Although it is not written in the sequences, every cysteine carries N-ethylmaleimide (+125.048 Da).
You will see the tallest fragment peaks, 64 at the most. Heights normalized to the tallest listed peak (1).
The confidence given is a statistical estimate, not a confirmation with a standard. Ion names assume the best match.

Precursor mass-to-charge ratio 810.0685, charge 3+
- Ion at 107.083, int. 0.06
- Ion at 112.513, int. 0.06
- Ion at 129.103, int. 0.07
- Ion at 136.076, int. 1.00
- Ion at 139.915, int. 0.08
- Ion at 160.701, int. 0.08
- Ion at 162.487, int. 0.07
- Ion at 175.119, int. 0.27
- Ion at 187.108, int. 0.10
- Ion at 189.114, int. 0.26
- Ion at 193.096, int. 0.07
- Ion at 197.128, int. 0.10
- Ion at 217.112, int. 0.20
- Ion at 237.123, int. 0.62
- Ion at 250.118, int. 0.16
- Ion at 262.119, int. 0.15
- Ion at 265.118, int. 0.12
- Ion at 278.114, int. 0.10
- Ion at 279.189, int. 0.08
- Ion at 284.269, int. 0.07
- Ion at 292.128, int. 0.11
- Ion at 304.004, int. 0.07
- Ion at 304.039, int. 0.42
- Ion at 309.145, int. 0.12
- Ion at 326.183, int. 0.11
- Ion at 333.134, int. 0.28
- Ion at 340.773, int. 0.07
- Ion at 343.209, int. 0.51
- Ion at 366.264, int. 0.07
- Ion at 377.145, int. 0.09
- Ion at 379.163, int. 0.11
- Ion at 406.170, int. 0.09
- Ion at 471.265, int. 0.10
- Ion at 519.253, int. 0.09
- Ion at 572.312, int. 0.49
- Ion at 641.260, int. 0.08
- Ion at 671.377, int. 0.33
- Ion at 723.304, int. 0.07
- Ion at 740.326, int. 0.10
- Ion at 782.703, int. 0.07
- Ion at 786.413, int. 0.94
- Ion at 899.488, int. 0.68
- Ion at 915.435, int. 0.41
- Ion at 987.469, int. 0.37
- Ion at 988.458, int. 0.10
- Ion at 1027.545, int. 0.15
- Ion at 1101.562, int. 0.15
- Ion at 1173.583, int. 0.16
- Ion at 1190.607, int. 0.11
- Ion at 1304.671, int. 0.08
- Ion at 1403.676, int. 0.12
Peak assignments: {"175.119": "y1", "343.209": "y3", "471.265": "y4", "572.312": "y5", "671.377": "y6", "786.413": "y7", "899.488": "y8", "1027.545": "y9", "1190.607": "y10", "1304.671": "y11", "265.118": "b2", "379.163": "b3", "641.260": "b5", "740.326": "b6", "326.183": "y3-NH3", "1173.583": "y10-NH3", "723.304": "b6-NH3", "237.123": "a2", "250.118": "YN-CO internal", "262.119": "NF internal", "278.114": "YN internal", "292.128": "YQ internal", "377.145": "NFD internal", "406.170": "NYQ internal", "519.253": "NYQI internal", "136.076": "imm. Y"}
First choice: TYNFDVIDGVNYQIDVTQPAR [0.99]
Molecular formula: C108H162N28O36; Precursor error: +5.4 ppm; Backbone bonds with an ion: 14 of 20; Protein match: 2',3'-cyclic-nucleotide 2'-phosphodiesterase/3'-nucleotidase (cpdB, P08331); Organism: Escherichia coli; Precursor neutral mass: 2427.184 Da; Stretches of unproven order: T1-Y2, F4-D5, I7-V10, P19-A20

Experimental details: Organism(s): Escherichia coli. Recorded for this sample: material: periplasmic proteins; medium: M9 medium; mixed: unlabeled and 15N-labeled cells; fraction: 7. The digesting enzyme was trypsin. Fragmentation: HCD; instrument: Q Exactive.